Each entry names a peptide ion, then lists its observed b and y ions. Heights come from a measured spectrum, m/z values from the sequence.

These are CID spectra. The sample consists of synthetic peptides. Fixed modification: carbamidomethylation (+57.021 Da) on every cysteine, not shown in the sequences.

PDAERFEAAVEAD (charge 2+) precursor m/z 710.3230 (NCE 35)
213.0870 1 b2
334.1245 11 y3
413.1667 3 b4
423.1931 2 b7^2
433.1929 9 y4
458.7116 4 b8^2
494.2302 16 b9^2
504.2300 4 y5
543.7643 16 b10^2
568.7646 1 y10^2
569.2678 5 b5
575.2672 6 y6
604.2831 2 y11^2
608.2856 63 b11^2
643.8042 100 b12^2
661.7966 2 y12^2
716.3362 1 b6
845.3788 17 b7
851.3781 2 y8
916.4159 16 b8
987.4531 31 b9
1007.4792 3 y9
1086.5215 64 b10
1207.5590 2 y11
1215.5641 6 b11

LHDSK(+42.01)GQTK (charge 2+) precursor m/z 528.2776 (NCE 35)
248.1605 3 y2
251.1503 56 b2
340.6718 1 b6^2
366.1772 12 b3
376.2191 2 y3
403.2061 2 y7^2
433.2405 8 y4
453.2092 3 b4
455.2249 5 b8^2
471.7356 63 y8^2
603.3461 6 y5
623.3148 7 b5
680.3362 3 b6
690.3781 20 y6
805.4050 100 y7
808.3948 8 b7
909.4424 17 b8

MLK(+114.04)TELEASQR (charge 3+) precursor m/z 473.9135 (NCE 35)
175.1190 4 y1
195.6084 1 y3^2
231.1270 7 y4^2
244.1385 1 b3^2
245.1318 13 b2
295.6483 4 y5^2
303.1775 7 y2
352.1903 16 y6^2
359.1836 4 b5^2
390.2096 39 y3
415.7257 34 b6^2
416.7116 5 y7^2
461.2467 65 y4
480.2469 20 b7^2
487.2697 7 b3
515.7655 25 b8^2
559.2816 5 b9^2
588.3174 100 b4
590.2892 37 y5
623.3108 1 b10^2
644.8464 20 y10^2
703.3734 8 y6
717.3600 13 b5
830.4440 10 b6
832.4159 2 y7
959.4866 3 b7